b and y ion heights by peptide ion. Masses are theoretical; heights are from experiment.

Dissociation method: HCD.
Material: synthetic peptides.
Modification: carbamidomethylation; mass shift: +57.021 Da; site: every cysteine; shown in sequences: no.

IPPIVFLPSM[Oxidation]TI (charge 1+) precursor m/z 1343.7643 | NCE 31
211.144	21	b(2)
308.197	43	b(3)
421.281	13	b(4)
520.349	23	b(5)
564.270	51	y(5)
667.418	100	b(6)
677.354	12	y(6)
780.502	37	b(7)

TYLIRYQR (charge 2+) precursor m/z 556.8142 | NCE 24
175.119	100	y(1)
265.118	91	b(2)
303.178	8	y(2)
368.217	10	y(5)(2+)
378.202	46	b(3)
424.759	26	y(6)(2+)
466.241	28	y(3)
469.758	11	b(7)(2+)
491.286	8	b(4)
506.290	13	y(7)(2+)
647.388	16	b(5)
938.509	87	b(7)

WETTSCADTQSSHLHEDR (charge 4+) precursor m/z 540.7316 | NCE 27
175.119	3	y(1)
290.146	7	y(2)
316.129	15	b(2)
403.699	3	y(6)(2+)
403.858	12	y(10)(3+)
417.177	3	b(3)
442.201	11	y(11)(3+)
447.215	9	y(7)(2+)
465.880	5	y(12)(3+)
490.731	41	y(8)(2+)
518.225	3	b(4)
548.234	8	y(14)(3+)
554.760	28	y(9)(2+)
556.247	10	y(4)
605.284	61	y(10)(2+)
615.599	10	y(16)(3+)
662.797	100	y(11)(2+)
669.331	6	y(5)
698.316	68	y(12)(2+)
765.287	6	b(6)
778.331	18	y(13)(2+)
806.390	3	y(6)
821.847	22	y(14)(2+)
872.371	4	y(15)(2+)
893.422	5	y(7)
951.351	4	b(8)
980.454	3	y(8)

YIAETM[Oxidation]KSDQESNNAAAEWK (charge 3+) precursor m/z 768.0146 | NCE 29
147.113	7	y(1)
277.155	60	b(2)
333.192	39	y(2)
348.192	15	b(3)
462.235	11	y(3)
477.234	5	b(4)
533.272	19	y(4)
560.257	1	y(10)(2+)
578.282	2	b(5)
604.309	24	y(5)
675.346	17	y(6)
700.306	1	b(12)(2+)
725.316	3	y(13)(2+)
725.317	3	b(6)
757.327	2	b(13)(2+)
789.389	20	y(7)
814.349	1	b(14)(2+)
849.867	3	b(15)(2+)
862.881	8	y(15)(2+)
885.386	2	b(16)(2+)
903.432	14	y(8)
913.405	20	y(16)(2+)
940.444	1	b(8)
977.926	17	y(17)(2+)
990.464	25	y(9)
1013.445	100	y(18)(2+)
1055.471	3	b(9)
1069.987	5	y(19)(2+)
1078.465	1	b(19)(2+)
1119.506	12	y(10)
1183.530	2	b(10)
1247.565	5	y(11)
1312.573	1	b(11)
1362.592	4	y(12)
1449.624	11	y(13)
1577.719	1	y(14)

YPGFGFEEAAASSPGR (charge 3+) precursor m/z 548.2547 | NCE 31
165.100	5	y(3)(2+)
175.119	9	y(1)
232.140	5	y(2)
261.123	7	b(2)
318.145	4	b(3)
329.193	27	y(3)
416.225	13	y(4)
465.213	6	b(4)
503.257	84	y(5)
522.235	8	b(5)
574.294	94	y(6)
645.331	54	y(7)
663.310	3	y(13)(2+)
669.303	31	b(6)
716.369	19	y(8)
740.347	4	y(15)(2+)
798.346	46	b(7)
845.411	6	y(9)
927.388	100	b(8)
998.425	62	b(9)
1069.463	23	b(10)

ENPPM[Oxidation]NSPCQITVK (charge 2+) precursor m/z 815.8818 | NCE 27
147.113	1	y(1)
244.093	3	b(2)
246.181	1	y(2)
341.146	1	b(3)
347.229	3	y(3)
438.198	1	b(4)
460.313	1	y(4)
585.234	1	b(5)
588.372	1	y(5)
597.286	1	y(10)(2+)
645.813	2	y(11)(2+)
694.339	100	y(12)(2+)
699.277	1	b(6)
748.402	1	y(6)
786.309	1	b(7)
845.455	5	y(7)
932.487	2	y(8)
1043.392	1	b(9)
1046.530	2	y(9)
1171.451	1	b(10)
1193.565	1	y(10)
1284.535	1	b(11)
1290.618	4	y(11)
1387.671	1	y(12)

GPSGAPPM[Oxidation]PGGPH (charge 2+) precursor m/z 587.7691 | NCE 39
155.081	26	b(2)
156.077	10	y(1)
242.114	21	b(3)
253.130	17	y(2)
299.135	9	b(4)
306.134	1	y(6)(2+)
310.151	11	y(3)
354.660	9	y(7)(2+)
367.172	9	y(4)
370.172	13	b(5)
403.187	24	y(8)(2+)
464.225	100	y(5)
467.216	1	y(10)(2+)
467.225	1	b(6)
611.261	6	y(6)
708.313	14	y(7)
711.313	1	b(8)
805.366	33	y(8)
865.387	1	b(10)
876.403	1	y(9)
922.409	1	b(11)
933.425	2	y(10)
1020.457	2	y(11)

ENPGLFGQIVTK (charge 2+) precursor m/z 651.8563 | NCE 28
147.113	2	y(1)
244.093	9	b(2)
248.160	7	y(2)
341.146	1	b(3)
347.229	5	y(3)
396.734	1	y(7)(2+)
398.167	3	b(4)
453.276	1	y(8)(2+)
460.313	3	y(4)
511.251	2	b(5)
530.313	100	y(10)(2+)
587.335	1	y(11)(2+)
588.372	1	y(5)
645.393	21	y(6)
658.320	1	b(6)
792.461	34	y(7)
843.400	1	b(8)
905.545	7	y(8)
956.484	1	b(9)
962.567	10	y(9)
1055.552	1	b(10)
1059.620	23	y(10)
1156.600	1	b(11)

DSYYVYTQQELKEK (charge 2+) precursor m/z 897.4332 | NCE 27
147.113	7	y(1)
203.066	3	b(2)
276.155	13	y(2)
366.130	48	b(3)
404.250	16	y(3)
517.334	11	y(4)
529.193	58	b(4)
583.806	7	y(9)(2+)
628.261	28	b(5)
633.340	14	y(10)(2+)
646.377	8	y(5)
714.872	36	y(11)(2+)
774.436	11	y(6)
791.325	7	b(6)
796.404	21	y(12)(2+)
839.920	14	y(13)(2+)
892.372	5	b(7)
902.494	17	y(7)
1003.542	50	y(8)
1166.605	100	y(9)
1265.674	42	y(10)
1277.532	4	b(10)
1390.616	3	b(11)
1428.737	12	y(11)
1647.754	3	b(13)

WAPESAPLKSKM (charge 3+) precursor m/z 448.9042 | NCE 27
150.058	4	y(1)
258.124	18	b(2)
278.153	3	y(2)
352.212	10	y(6)(2+)
365.185	5	y(3)
387.731	1	y(7)(2+)
431.247	3	y(8)(2+)
493.280	5	y(4)
495.768	5	y(9)(2+)
544.294	100	y(10)(2+)
579.813	14	y(11)(2+)
606.364	2	y(5)
703.417	26	y(6)
774.454	4	y(7)
861.486	21	y(8)
990.529	8	y(9)

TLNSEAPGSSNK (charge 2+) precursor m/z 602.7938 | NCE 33
147.113	6	y(1)
215.139	41	b(2)
261.156	6	y(2)
295.151	2	y(6)(2+)
329.182	8	b(3)
348.188	6	y(3)
416.214	4	b(4)
435.220	3	y(4)
492.241	3	y(5)
589.294	100	y(6)
660.331	42	y(7)
789.374	19	y(8)
876.406	32	y(9)
990.449	71	y(10)

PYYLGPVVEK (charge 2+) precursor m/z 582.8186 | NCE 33
147.113	8	y(1)
261.123	32	b(2)
276.155	5	y(2)
286.176	100	y(5)(2+)
375.224	6	y(3)
424.187	15	b(3)
537.271	2	b(4)
571.345	7	y(5)
594.292	3	b(5)
628.366	26	y(6)
741.451	16	y(7)
790.413	2	b(7)
904.514	27	y(8)
1067.577	13	y(9)